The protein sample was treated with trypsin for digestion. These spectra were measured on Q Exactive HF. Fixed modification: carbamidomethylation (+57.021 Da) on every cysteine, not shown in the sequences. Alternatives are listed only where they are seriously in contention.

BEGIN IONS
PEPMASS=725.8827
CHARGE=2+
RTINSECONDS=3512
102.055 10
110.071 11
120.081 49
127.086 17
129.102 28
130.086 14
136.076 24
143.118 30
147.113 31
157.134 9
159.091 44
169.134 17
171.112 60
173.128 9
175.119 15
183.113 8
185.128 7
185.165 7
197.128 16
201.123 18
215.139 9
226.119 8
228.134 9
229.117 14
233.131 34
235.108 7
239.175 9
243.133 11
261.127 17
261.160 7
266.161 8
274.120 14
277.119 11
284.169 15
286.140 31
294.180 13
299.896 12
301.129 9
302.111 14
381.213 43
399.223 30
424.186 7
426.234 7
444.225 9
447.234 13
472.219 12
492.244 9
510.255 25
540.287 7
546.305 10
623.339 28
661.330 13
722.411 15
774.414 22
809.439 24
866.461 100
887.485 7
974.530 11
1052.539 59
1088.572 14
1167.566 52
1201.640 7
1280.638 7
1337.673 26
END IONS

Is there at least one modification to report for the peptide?
No modifications to list.

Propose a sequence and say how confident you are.
  IGLDWGSVLESFK 99%

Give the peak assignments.
866.461  y8+
171.112  b2+
1052.539  y9+
1167.566  y10+
120.081  Imm-F
159.091  Imm-W
381.213  y3+
286.140  int(GLD)
147.113  y1+
143.118  a2+
399.223  b4+
623.339  y5+
129.102  y1-H2O+
1337.673  y12+
510.255  y4+
809.439  y7+
201.123  int(LD-CO)
722.411  y6+
274.120  int(DW-CO)
130.086  y1-NH3+
229.117  int(LD)
302.111  int(DW)
294.180  y2+
472.219  int(GLDW)
243.133  int(LE)
102.055  Imm-E
492.244  y4-H2O+
215.139  int(LE-CO)
235.108  int(SF)

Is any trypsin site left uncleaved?
Missed cleavages: none.